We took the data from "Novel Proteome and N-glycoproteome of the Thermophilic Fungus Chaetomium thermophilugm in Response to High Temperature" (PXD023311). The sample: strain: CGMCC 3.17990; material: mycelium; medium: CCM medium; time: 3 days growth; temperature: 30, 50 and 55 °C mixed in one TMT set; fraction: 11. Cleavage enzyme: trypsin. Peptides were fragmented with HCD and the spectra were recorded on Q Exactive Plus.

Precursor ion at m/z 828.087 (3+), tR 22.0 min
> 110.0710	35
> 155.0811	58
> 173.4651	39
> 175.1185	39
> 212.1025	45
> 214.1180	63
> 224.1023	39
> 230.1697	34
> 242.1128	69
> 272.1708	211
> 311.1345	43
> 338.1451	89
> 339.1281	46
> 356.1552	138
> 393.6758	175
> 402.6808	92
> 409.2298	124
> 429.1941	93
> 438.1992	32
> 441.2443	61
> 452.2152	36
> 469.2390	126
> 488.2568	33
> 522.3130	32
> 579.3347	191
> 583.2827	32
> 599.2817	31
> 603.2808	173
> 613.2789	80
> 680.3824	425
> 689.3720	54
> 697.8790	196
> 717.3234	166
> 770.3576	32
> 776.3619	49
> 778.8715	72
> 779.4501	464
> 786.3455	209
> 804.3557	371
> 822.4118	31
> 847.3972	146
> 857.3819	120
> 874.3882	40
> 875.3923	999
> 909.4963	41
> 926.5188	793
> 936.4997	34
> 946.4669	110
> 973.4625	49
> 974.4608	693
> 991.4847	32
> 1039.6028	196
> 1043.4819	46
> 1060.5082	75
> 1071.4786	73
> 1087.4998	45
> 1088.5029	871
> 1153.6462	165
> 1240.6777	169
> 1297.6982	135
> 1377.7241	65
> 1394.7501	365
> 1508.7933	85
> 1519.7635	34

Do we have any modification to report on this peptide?
Yes. Reportable: a TMT 6/10/11-plex tag on the N-terminus.

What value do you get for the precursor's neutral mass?
2481.239 Da, from (m/z − 1.00728) × 3.

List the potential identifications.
{"(+229.16)-EEDNSAVNPGSNLFVTGIHPR": 0.99}

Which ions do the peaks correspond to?
875.3923 = b6, 1088.5029 = b8, 926.5188 = y8, 974.4608 = b7, 779.4501 = y7, 680.3824 = y6, 804.3557 = b5, 1394.7501 = y13, 272.1708 = y2, 786.3455 = b5-H2O, 697.8790 = y13++, 1039.6028 = y9, 579.3347 = y5, 603.2808 = b3, 1240.6777 = y11, 717.3234 = b4, 1153.6462 = y10, 847.3972 = a6, 356.1552 = internal NPGS, 1297.6982 = y12, 469.2390 = internal PGSNL, 409.2298 = y3, 857.3819 = b6-H2O, 946.4669 = a7, 1508.7933 = y14, 1060.5082 = a8, 1071.4786 = b8-NH3, 242.1128 = internal PGS, 1377.7241 = y13-NH3, 214.1180 = internal VN, 155.0811 = internal PG, 689.3720 = y13-NH3++, 776.3619 = a5, 212.1025 = internal NP, 909.4963 = y8-NH3, 224.1023 = internal PGS-H2O, 175.1185 = y1, 110.0710 = immonium H, 230.1697 = tag ion, 488.2568 = b2, 522.3130 = y4, 822.4118 = p-NH3+++

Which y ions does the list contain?
y1, y2, y3, y4, y5, y6, y7, y8, y9, y10, y11, y12, y13 and y14.

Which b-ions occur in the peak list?
b2, b3, b4, b5, b6, b7 and b8.